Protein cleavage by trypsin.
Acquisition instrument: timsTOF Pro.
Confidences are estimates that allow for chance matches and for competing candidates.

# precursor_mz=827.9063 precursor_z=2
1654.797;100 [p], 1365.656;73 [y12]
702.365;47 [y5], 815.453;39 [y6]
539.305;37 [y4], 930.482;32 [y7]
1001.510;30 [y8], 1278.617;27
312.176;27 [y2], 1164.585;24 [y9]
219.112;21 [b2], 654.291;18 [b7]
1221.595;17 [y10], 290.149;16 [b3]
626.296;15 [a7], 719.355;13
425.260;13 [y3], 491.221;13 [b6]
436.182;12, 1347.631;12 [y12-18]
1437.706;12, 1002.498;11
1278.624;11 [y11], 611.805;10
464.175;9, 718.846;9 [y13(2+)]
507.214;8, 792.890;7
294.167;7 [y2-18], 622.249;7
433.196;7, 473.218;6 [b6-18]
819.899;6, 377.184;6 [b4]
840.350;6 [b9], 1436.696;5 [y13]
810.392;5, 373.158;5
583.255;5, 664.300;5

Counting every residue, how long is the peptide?
The peptide has 15 residues.

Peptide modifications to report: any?
No.

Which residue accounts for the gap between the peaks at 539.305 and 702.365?
The observed gap, 163.060, agrees with the residue mass of tyrosine (Y), 163.063.

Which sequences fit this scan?
AFASGGYADLYNIHR
Certainty: very strong

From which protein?
Phospho-2-dehydro-3-deoxyheptonate aldolase (CCNA_02385, A0A0H3CBY3), residues 171 to 185.

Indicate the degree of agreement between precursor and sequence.
That is an error of +4.9 ppm, since the calculated m/z is 827.9023.

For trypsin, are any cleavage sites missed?
No.